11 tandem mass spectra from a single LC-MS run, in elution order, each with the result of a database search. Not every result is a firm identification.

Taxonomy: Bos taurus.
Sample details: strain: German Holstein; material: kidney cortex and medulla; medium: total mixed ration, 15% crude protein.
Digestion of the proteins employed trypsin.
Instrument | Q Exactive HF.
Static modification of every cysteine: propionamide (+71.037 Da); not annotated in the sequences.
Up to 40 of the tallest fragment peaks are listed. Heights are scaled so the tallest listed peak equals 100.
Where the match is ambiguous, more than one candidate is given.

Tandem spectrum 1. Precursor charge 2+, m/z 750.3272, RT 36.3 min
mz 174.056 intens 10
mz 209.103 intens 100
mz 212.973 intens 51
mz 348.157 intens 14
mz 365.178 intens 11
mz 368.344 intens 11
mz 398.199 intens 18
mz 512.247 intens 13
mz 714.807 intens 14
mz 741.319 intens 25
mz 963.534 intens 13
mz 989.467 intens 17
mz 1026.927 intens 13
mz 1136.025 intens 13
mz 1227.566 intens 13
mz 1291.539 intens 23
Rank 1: AHTM[Oxidation]TDDVTFW[Dioxidation]K, possible
Fragment ions: 209.103 = b2, 348.157 = y2-NH3, 365.178 = y2, 512.247 = y3, 714.807 = y11(2+), 741.319 = prec-H2O(2+), 1291.539 = y10

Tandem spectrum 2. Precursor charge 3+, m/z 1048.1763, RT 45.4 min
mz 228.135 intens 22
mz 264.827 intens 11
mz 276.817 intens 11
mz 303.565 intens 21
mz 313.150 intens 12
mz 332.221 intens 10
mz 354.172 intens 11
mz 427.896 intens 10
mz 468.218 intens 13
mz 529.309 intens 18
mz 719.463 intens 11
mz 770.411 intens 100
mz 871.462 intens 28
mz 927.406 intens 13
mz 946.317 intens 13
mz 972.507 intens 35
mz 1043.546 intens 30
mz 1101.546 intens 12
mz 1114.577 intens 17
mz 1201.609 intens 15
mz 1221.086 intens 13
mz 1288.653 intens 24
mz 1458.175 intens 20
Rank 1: QVMGPLGTGFHGNTGSSPQSSAATTPGSPSLGR selected as M+1, probable / QVMGPLGTGFHGN[Deamidated]TGSSPQSSAATTPGSPSLGR, unlikely
Deamidation and a 13C precursor both add about 1 Da.
Fragment ions (best match): 228.135 = b2, 313.150 = internal SPQ, 529.309 = y5, 770.411 = y8, 871.462 = y9, 972.507 = y10, 1043.546 = y11, 1114.577 = y12, 1201.609 = y13, 1221.086 = y26-H2O(2+), 1288.653 = y14

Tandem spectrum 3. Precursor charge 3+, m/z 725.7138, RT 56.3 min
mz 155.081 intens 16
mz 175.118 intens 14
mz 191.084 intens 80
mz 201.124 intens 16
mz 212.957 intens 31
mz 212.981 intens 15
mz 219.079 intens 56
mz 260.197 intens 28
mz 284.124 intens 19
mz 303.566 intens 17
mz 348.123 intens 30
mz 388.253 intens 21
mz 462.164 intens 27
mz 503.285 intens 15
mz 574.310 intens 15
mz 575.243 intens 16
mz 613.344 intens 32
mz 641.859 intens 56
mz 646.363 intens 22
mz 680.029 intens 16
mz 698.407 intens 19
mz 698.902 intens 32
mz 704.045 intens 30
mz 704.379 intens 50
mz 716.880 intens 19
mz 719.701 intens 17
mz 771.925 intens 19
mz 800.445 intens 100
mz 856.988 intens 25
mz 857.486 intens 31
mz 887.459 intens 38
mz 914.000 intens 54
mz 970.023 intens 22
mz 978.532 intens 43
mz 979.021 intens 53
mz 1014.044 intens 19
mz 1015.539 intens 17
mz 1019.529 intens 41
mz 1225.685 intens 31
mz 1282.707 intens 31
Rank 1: M[Oxidation]AENLGFLGPLKNQAADQIK selected as M+1, confident
Fragment ions: 155.081 = b2-CH4SO, 191.084 = a2, 219.079 = b2, 260.197 = y2, 284.124 = b3-CH4SO, 348.123 = b3, 388.253 = y3, 462.164 = b4, 503.285 = y4, 574.310 = y5, 575.243 = b5, 613.344 = y11(2+), 641.859 = y12(2+), 698.407 = y13(2+), 704.045 = prec-CH4SO(3+), 704.379 = prec-CH4SO(3+) 13C, 719.701 = prec-NH3(3+), 771.925 = y14(2+), 800.445 = y15(2+), 856.988 = y16(2+), 857.486 = y16(2+) 13C, 887.459 = y8, 914.000 = y17(2+), 970.023 = y18-NH3(2+), 978.532 = y18(2+), 1014.044 = y19(2+), 1015.539 = y9, 1225.685 = y11, 1282.707 = y12

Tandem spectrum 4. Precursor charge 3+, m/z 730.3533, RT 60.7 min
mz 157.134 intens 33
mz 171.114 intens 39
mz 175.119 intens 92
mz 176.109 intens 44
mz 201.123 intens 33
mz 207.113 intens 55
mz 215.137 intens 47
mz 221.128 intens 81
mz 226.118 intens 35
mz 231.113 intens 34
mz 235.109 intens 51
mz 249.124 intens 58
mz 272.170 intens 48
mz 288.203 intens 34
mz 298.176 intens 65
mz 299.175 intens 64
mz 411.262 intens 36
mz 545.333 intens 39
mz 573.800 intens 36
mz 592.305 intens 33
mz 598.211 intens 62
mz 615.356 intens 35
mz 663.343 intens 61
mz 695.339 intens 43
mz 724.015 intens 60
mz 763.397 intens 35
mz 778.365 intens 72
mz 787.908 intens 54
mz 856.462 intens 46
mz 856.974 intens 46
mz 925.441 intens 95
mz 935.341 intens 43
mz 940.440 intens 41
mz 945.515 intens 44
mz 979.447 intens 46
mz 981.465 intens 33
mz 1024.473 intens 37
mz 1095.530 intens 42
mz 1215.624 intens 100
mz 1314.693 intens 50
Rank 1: AYLTEESGQIAVFDATNTTR selected as M+2, possible / AYLTEESGQ[Deamidated]IAVFDATNTTR selected as M+1, unlikely
Deamidation and a 13C precursor both add about 1 Da.
Fragment ions (best match): 175.119 = y1, 207.113 = a2, 235.109 = b2, 592.305 = y5, 663.343 = y6, 724.015 = prec-NH3(3+), 778.365 = y7, 925.441 = y8, 979.447 = b9

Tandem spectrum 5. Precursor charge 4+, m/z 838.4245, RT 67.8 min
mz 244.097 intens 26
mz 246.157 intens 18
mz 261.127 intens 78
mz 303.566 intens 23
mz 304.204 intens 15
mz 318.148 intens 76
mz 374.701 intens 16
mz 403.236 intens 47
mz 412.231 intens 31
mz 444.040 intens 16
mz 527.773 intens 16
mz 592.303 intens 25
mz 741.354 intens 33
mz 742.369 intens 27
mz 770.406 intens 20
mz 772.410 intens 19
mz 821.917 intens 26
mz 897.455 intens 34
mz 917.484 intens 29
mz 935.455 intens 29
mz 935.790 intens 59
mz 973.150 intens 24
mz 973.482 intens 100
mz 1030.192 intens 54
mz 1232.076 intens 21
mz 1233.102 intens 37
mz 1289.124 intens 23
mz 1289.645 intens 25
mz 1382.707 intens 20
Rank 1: LM[Oxidation]GILDILDEENRLPQPSDQHFTSAVHQK selected as M+3, probable
Fragment ions: 261.127 = b2, 318.148 = b3, 412.231 = y3, 527.773 = y9(2+), 741.354 = y13(2+), 770.406 = y7, 917.484 = y8, 935.455 = y24(3+), 935.790 = y24(3+) 13C, 973.150 = y25(3+), 973.482 = y25(3+) 13C, 1232.076 = y21(2+), 1289.645 = b22(2+)

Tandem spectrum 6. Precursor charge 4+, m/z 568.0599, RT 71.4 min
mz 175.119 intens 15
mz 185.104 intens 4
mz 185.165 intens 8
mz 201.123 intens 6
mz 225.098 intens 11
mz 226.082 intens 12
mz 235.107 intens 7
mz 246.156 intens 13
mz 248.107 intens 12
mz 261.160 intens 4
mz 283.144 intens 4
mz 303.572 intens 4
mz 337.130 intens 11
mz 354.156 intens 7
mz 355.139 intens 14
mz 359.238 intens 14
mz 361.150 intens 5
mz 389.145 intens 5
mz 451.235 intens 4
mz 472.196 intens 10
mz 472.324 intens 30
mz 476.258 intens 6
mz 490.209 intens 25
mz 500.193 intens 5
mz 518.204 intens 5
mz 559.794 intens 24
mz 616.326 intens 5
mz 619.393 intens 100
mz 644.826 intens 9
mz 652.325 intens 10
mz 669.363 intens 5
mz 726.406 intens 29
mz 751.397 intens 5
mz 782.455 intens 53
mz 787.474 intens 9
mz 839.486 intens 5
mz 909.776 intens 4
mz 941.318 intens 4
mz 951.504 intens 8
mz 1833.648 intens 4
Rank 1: QLAENLVVIGGTSM[Oxidation]LPGFLHR selected as M+1, probable
Fragment ions: 175.119 = y1, 616.326 = y11(2+), 644.826 = y12(2+), 652.325 = b6-NH3, 669.363 = b6, 726.406 = y6, 751.397 = b7-NH3, 839.486 = y7

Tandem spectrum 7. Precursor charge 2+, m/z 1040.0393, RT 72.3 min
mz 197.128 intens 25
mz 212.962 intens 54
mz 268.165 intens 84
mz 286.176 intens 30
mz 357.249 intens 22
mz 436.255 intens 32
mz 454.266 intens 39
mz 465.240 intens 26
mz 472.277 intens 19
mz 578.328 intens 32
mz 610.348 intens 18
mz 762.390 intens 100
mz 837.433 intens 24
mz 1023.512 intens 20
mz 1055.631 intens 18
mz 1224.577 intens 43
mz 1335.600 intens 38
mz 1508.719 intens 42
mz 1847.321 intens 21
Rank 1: LTAVSVGVQGSGWGW[Oxidation]LGFNK, unlikely
Fragment ions: 197.128 = b2-H2O, 268.165 = b3-H2O, 286.176 = b3, 454.266 = b5-H2O, 465.240 = y4, 472.277 = b5, 578.328 = y5, 610.348 = b7-H2O, 837.433 = y7, 1023.512 = y8, 1224.577 = y11, 1335.600 = y12-NH3, 1508.719 = y14

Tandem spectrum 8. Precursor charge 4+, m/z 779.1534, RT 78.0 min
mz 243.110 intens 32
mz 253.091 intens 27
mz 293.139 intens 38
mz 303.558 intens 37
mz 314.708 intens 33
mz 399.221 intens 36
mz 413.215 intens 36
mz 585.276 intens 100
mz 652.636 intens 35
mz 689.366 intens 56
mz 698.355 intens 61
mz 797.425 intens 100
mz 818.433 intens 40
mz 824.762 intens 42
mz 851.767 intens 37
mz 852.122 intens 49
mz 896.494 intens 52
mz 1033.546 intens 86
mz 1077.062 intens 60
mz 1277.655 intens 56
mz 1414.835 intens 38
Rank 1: VANGAFTGEISPGMIKDLGATWVVLGHSER selected as M+1, probable
Fragment ions: 243.110 = internal ANG, 293.139 = y5(2+), 399.221 = y7(2+), 413.215 = b5, 585.276 = y5, 689.366 = y19(3+), 698.355 = y6, 797.425 = y7, 851.767 = y24(3+), 896.494 = y8, 1033.546 = y19(2+), 1077.062 = y20(2+)

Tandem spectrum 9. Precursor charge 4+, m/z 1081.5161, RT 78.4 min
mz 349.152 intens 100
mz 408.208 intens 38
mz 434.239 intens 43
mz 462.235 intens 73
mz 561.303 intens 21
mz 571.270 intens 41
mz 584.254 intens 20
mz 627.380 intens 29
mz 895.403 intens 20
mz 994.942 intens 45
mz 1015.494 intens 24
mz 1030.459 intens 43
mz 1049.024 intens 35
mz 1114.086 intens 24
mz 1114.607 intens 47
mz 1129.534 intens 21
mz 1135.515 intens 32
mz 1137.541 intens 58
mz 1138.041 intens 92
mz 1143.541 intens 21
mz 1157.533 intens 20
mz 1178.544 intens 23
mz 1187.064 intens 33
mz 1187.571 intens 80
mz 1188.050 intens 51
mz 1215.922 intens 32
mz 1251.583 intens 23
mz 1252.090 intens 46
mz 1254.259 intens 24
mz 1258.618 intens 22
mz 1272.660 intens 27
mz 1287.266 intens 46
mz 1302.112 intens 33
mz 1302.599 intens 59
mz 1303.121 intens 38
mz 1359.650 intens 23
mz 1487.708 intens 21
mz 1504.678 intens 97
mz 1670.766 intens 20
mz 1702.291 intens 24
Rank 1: SFNIVDIKPANM[Oxidation]EELTEVITAAEFHPNSCNTFVYSSSK selected as M+3, possible / SFNIVDIKPAN[Deamidated]M[Oxidation]EELTEVITAAEFHPNSCNTFVYSSSK selected as M+2, unlikely
Deamidation and a 13C precursor both add about 1 Da.
Fragment ions (best match): 349.152 = b3, 408.208 = y4, 434.239 = a4, 462.235 = b4, 561.303 = b5, 571.270 = y5, 994.942 = y17(2+), 1015.494 = b18-NH3(2+), 1030.459 = y18(2+), 1137.541 = y20(2+), 1138.041 = y20(2+) 13C, 1178.544 = y21-NH3(2+), 1187.064 = y21(2+), 1187.571 = y21(2+) 13C, 1251.583 = y22(2+), 1252.090 = y22(2+) 13C, 1302.112 = y23(2+), 1487.708 = y26(2+), 1504.678 = y13, 1702.291 = y30(2+)

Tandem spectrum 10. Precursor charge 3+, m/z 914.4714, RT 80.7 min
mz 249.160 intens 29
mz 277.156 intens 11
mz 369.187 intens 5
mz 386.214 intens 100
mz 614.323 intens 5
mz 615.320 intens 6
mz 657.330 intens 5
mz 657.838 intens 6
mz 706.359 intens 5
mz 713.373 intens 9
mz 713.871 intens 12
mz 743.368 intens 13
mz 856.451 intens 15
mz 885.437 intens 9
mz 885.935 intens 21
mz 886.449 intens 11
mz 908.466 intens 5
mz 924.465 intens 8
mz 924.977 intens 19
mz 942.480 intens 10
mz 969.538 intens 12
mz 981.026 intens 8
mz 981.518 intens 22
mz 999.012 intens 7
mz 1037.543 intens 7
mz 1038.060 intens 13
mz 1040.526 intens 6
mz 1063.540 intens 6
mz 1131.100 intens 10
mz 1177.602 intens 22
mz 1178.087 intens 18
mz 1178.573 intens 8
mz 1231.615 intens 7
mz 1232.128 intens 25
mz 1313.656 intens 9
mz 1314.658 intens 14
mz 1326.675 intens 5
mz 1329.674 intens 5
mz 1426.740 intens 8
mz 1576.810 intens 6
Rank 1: YLSDWILHREPPFDLIELDPNR selected as M+3, confident
Fragment ions: 249.160 = a2, 277.156 = b2, 369.187 = y3-NH3, 386.214 = y3, 614.323 = y5, 615.320 = y5 13C, 657.330 = b10(2+), 657.838 = b10(2+) 13C, 713.373 = y12(2+), 713.871 = y12(2+) 13C, 743.368 = y6, 856.451 = y7, 885.437 = b14(2+), 885.935 = b14(2+) 13C, 924.465 = y15(2+), 969.538 = y8, 981.026 = y16(2+), 1037.543 = y17(2+), 1231.615 = y10, 1313.656 = b10, 1314.658 = b10 13C

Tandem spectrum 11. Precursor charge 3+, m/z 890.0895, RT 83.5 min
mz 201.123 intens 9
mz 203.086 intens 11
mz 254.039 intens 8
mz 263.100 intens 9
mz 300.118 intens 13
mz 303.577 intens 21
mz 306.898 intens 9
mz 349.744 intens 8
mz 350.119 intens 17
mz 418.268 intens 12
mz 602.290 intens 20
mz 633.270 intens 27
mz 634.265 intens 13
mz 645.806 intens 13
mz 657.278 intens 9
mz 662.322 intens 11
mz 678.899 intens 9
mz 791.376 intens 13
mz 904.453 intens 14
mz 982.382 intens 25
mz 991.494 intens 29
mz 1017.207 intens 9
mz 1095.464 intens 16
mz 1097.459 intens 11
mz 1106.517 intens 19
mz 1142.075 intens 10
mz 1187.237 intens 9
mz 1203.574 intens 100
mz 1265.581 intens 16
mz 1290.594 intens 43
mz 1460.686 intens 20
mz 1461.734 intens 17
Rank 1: MAM[Oxidation]PSWFDIIGLSPDSLEDETGIK, likely / M[Oxidation]AMPSWFDIIGLSPDSLEDETGIK, unlikely
The peaks do not settle the modification site.
Fragment ions (best match): 201.123 = y4-NH3(2+), 203.086 = b2, 263.100 = internal FD, 300.118 = internal SPD, 350.119 = b3, 418.268 = y4, 602.290 = y11(2+), 633.270 = internal PSWFD, 645.806 = y12(2+), 791.376 = y7, 904.453 = y8, 982.382 = b8, 991.494 = y9, 1095.464 = b9, 1106.517 = y10, 1203.574 = y11, 1265.581 = b11, 1290.594 = y12